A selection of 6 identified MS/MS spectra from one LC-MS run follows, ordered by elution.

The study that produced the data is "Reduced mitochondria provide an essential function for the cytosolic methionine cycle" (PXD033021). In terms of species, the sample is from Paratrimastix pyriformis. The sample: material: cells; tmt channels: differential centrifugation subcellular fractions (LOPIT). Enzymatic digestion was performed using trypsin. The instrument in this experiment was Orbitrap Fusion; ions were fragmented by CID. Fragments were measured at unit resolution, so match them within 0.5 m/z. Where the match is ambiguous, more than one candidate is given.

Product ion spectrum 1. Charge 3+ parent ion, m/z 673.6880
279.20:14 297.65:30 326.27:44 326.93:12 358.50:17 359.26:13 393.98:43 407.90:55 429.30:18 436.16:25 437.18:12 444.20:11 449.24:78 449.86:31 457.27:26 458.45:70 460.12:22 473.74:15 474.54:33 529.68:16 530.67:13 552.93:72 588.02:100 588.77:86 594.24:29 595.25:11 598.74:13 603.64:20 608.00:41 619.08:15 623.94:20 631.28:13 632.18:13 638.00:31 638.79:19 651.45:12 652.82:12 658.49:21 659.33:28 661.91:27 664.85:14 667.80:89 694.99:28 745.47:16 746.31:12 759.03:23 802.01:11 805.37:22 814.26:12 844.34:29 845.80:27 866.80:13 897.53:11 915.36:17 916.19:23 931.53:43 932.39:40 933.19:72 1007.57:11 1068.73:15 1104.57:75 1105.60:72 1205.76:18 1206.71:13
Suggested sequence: [TMT6plex]-AGVHGYTPSDFELLQR
Estimated probability: 99%
Mods: a TMT 6/10/11-plex tag on the N-terminus | Calculated mass: 2018.0424 Da | Error: -0.1 ppm | Share of listed intensity explained: 36%
Ions assigned:
y5 658.49
y6 805.37
y8 1007.57
y9 1104.57
y9++ 552.93
y10 1205.76
y10++ 603.64
b3 457.27
b4++ 297.65
b5 651.45
b5++ 326.27
b6 814.26
b6++ 407.90
b7 915.36
b7++ 458.45
b10++ 608.00
b7-H2O 897.53
a3 429.30
parent-H2O+++ 667.80
y10 13C 1206.71

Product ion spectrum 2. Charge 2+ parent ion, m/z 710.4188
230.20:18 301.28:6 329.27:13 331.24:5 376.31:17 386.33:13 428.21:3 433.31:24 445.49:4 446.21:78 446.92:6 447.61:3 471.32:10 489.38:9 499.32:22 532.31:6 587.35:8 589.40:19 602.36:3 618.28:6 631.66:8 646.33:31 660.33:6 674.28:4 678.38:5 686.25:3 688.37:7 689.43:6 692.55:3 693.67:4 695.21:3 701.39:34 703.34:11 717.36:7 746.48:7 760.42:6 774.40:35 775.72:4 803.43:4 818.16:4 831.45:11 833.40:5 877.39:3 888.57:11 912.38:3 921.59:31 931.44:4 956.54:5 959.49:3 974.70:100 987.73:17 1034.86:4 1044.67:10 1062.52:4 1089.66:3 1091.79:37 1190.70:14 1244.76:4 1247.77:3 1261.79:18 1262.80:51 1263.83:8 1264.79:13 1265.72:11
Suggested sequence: [TMT6plex]-TDPMGSLLK[TMT6plex]
Estimated probability: 99%
Mods: a TMT 6/10/11-plex tag on the N-terminus and a TMT 6/10/11-plex tag on K9 | Calculated mass: 1418.8209 Da | Error: +1.5 ppm | Share of listed intensity explained: 36%
Ions assigned:
y1 376.31
y2 489.38
y3 602.36
y5 746.48
y7 974.70
y8 1089.66
b1 331.24
b2 446.21
b4 674.28
b7 931.44
b8 1044.67
y2-H2O 471.32
y7-H2O 956.54
b2-H2O 428.21
a5 703.34
parent-H2O++ 701.39

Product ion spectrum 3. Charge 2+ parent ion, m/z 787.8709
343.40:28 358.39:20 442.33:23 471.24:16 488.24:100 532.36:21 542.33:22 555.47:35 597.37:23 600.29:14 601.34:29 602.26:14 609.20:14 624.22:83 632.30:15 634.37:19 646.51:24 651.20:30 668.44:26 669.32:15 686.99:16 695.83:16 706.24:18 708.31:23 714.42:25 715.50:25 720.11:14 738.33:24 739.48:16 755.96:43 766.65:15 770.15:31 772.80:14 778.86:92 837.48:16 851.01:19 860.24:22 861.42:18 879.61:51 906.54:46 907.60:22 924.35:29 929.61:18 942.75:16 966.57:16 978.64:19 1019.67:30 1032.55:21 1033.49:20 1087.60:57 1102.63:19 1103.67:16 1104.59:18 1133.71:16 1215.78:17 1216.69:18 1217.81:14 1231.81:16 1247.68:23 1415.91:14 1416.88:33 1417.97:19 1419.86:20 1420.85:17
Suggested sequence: [Acetyl]-ADVPALEEGYPTDR
Estimated probability: 90%
Mods: acetylation on the N-terminus | Calculated mass: 1573.7260 Da | Error: +0.8 ppm | Share of listed intensity explained: 36%
Ions assigned:
y4 488.24
y5 651.20
y6 708.31
y7 837.48
y8 966.57
y11 1247.68
y11++ 624.22
b6 609.20
b7 738.33
b9 924.35
b10 1087.60
y4-NH3 471.24
b9-H2O 906.54
parent-H2O++ 778.86
b9-H2O 13C 907.60

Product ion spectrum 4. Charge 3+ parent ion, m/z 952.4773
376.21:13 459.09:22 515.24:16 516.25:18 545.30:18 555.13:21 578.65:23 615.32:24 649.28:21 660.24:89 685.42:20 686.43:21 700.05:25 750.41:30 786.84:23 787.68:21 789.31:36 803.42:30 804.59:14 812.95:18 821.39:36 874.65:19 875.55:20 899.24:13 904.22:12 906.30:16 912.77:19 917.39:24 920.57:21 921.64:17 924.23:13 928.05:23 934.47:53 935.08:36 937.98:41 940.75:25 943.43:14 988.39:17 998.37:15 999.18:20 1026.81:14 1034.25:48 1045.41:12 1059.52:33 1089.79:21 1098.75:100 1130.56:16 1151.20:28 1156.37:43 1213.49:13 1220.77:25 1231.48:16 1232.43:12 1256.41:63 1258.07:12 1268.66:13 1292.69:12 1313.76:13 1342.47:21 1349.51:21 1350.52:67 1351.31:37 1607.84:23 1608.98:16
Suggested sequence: [TMT6plex]-DAEDEAGAAATPEIEINFARPWPR
Estimated probability: 99%
Mods: a TMT 6/10/11-plex tag on the N-terminus | Calculated mass: 2854.4089 Da | Error: +0.4 ppm | Share of listed intensity explained: 48%
Ions assigned:
y4 555.13
y11++ 700.05
y13++ 812.95
y15++ 899.24
y16++ 934.47
y18++ 998.37
y19++ 1034.25
y20++ 1098.75
y21++ 1156.37
y22++ 1220.77
y23++ 1256.41
b3 545.30
b4 660.24
b5 789.31
b7 917.39
b8 988.39
b9 1059.52
b10 1130.56
b11 1231.48
b20++ 1151.20
b22++ 1292.69
y10-NH3 1268.66
y13-NH3 1607.84
b11-H2O 1213.49
b11 13C 1232.43
y13-NH3 13C 1608.98

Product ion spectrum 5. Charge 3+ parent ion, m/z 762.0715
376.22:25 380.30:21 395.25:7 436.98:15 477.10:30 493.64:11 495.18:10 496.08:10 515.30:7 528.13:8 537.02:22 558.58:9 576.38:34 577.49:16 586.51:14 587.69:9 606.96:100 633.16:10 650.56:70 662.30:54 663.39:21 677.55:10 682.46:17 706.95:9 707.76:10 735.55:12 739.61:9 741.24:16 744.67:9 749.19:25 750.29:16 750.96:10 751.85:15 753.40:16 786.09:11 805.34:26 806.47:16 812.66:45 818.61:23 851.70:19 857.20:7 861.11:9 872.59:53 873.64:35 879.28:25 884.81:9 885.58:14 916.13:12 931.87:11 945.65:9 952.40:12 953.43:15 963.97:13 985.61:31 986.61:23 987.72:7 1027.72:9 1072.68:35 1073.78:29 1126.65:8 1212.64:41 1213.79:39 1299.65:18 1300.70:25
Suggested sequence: [TMT6plex]-LTAFPLISPYFGDTHYGR
Estimated probability: 99%
Mods: a TMT 6/10/11-plex tag on the N-terminus | Calculated mass: 2283.1891 Da | Error: +1.6 ppm | Share of listed intensity explained: 53%
Ions assigned:
y3 395.25
y7 805.34
y8 952.40
y9++ 558.58
y10 1212.64
y10++ 606.96
y11 1299.65
y11++ 650.56
y12++ 706.95
y15++ 885.58
b4 662.30
b6 872.59
b7 985.61
b8 1072.68
b15++ 945.65
b9-H2O++ 576.38
b4 13C 663.39
y7 13C 806.47
b6 13C 873.64
b7 13C 986.61
b8 13C 1073.78
y10 13C 1213.79

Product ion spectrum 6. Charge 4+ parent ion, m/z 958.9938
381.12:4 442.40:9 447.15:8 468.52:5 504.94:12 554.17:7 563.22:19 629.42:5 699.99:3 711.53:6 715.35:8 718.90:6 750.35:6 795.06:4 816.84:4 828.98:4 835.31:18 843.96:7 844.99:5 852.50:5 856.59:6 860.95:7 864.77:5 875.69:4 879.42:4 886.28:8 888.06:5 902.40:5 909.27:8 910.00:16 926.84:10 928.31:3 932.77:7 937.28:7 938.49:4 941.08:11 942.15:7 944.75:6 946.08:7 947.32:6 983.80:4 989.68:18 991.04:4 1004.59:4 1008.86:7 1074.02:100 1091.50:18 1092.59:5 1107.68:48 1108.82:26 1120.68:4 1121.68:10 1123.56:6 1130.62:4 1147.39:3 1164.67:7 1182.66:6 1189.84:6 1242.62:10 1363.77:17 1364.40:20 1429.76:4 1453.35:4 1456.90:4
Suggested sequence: [TMT6plex]-IVPGPEDAVPDPASLPAPPPSVAPLQPDEEAM[Oxidation]LDR
Estimated probability: 90%
Mods: a TMT 6/10/11-plex tag on the N-terminus and oxidation on M32 | Calculated mass: 3831.9444 Da | Error: +0.5 ppm | Share of listed intensity explained: 48%
Ions assigned:
y6 750.35
y7 879.42
y9 1091.50
y12 1429.76
y12++ 715.35
y17++ 941.08
y18++ 989.68
y26++ 1363.77
b2 442.40
b8++ 504.94
b9 1107.68
y20++ or b20++ 1074.02
b24-H2O++ or b24-NH3++ 1242.62
y9 13C 1092.59
b9 13C 1108.82